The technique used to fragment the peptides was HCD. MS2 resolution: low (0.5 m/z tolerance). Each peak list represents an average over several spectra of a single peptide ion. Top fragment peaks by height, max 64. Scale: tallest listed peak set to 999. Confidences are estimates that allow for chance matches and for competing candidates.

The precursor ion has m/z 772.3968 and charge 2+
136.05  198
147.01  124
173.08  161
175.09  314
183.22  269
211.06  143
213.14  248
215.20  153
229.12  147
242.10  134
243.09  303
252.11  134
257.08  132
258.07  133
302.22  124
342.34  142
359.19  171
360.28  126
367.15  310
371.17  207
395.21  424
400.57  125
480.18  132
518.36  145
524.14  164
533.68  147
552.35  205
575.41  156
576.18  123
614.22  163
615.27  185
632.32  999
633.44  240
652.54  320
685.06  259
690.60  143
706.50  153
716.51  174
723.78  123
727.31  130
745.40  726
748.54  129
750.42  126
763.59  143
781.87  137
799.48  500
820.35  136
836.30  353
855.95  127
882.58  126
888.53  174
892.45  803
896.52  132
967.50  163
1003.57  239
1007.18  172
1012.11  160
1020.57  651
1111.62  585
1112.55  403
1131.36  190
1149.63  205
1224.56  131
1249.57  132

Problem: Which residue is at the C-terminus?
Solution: Arginine, written R.

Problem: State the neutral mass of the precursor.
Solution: M = (m/z − 1.00728) × 2 = 1542.779 Da.

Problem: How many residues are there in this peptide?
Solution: It contains 14 residues.

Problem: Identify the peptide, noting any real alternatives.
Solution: Q(-17.03)AVLEQFLGTNGQR [secure]

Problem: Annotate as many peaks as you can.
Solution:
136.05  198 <unassigned>
147.01  124 <unassigned>
173.08  161 <unassigned>
175.09  314 <y1>
183.22  269 <b2>
211.06  143 <unassigned>
213.14  248 <unassigned>
215.20  153 <unassigned>
229.12  147 <unassigned>
242.10  134 <unassigned>
243.09  303 <unassigned>
252.11  134 <unassigned>
257.08  132 <unassigned>
258.07  133 <unassigned>
302.22  124 <unassigned>
342.34  142 <unassigned>
359.19  171 <unassigned>
360.28  126 <unassigned>
367.15  310 <unassigned>
371.17  207 <unassigned>
395.21  424 <b4>
400.57  125 <unassigned>
480.18  132 <unassigned>
518.36  145 <unassigned>
524.14  164 <unassigned>
533.68  147 <unassigned>
552.35  205 <unassigned>
575.41  156 <y5>
576.18  123 <unassigned>
614.22  163 <unassigned>
615.27  185 <y6-NH3>
632.32  999 <y6>
633.44  240 <y6 isotope>
652.54  320 <b6>
685.06  259 <unassigned>
690.60  143 <unassigned>
706.50  153 <unassigned>
716.51  174 <unassigned>
723.78  123 <unassigned>
727.31  130 <unassigned>
745.40  726 <y7>
748.54  129 <unassigned>
750.42  126 <unassigned>
763.59  143 <parent-H2O++>
781.87  137 <unassigned>
799.48  500 <b7>
820.35  136 <unassigned>
836.30  353 <unassigned>
855.95  127 <unassigned>
882.58  126 <unassigned>
888.53  174 <unassigned>
892.45  803 <y8>
896.52  132 <unassigned>
967.50  163 <unassigned>
1003.57  239 <y9-NH3>
1007.18  172 <unassigned>
1012.11  160 <unassigned>
1020.57  651 <y9>
1111.62  585 <unassigned>
1112.55  403 <unassigned>
1131.36  190 <unassigned>
1149.63  205 <y10>
1224.56  131 <b12-NH3>
1249.57  132 <unassigned>

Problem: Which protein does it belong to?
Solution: Pantothenate kinase (coaA, P0A6I3), residues 73 to 86.

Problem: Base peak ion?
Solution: m/z 632.32, ion y6, the last 6 residues (GTNGQR), charge 1+.

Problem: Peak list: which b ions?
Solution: b2, b4, b6 and b7.

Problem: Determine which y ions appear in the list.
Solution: y1, y5, y6, y7, y8, y9 and y10.